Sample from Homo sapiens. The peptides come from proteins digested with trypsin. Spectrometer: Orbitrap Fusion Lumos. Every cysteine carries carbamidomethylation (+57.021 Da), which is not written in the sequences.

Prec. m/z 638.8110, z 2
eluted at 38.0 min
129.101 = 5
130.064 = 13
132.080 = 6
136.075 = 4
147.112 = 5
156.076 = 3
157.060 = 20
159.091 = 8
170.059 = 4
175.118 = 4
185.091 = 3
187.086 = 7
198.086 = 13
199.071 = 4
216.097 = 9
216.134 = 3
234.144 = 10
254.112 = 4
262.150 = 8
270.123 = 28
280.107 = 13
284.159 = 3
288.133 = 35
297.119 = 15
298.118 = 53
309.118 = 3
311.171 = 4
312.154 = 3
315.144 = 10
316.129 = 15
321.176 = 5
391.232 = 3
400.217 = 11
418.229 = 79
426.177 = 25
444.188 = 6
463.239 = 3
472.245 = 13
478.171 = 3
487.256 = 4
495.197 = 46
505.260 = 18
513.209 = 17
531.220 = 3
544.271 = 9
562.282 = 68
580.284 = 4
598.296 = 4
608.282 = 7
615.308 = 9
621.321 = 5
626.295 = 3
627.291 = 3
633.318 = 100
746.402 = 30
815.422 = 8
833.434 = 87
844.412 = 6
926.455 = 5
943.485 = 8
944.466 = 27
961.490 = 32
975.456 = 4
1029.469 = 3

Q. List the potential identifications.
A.
#1 EWQSLAGSPSSK (very high, 99%)

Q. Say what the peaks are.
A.
y1-18	129.101
y1	147.112
immonium W	159.091
internal-SP	185.091
internal-QS-18	198.086
internal-QS	216.097
y2-18	216.134
y2	234.144
a2	288.133
b2-18	298.118
internal-WQ	315.144
b2	316.129
y3	321.176
y4-18	400.217
y4	418.229
b3-18	426.177
b3	444.188
y10-18^2	472.245
y5	505.260
b4-18	513.209
b4	531.220
y6-18	544.271
y6	562.282
y7-18	615.308
b5-18	626.295
y7	633.318
y8	746.402
y9-18	815.422
y9	833.434
y10-18	943.485
y10-17	944.466
y10	961.490

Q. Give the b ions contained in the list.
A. b2, b3 and b4.

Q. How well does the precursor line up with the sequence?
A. The calculated m/z is 638.8120, so the error is -1.6 ppm.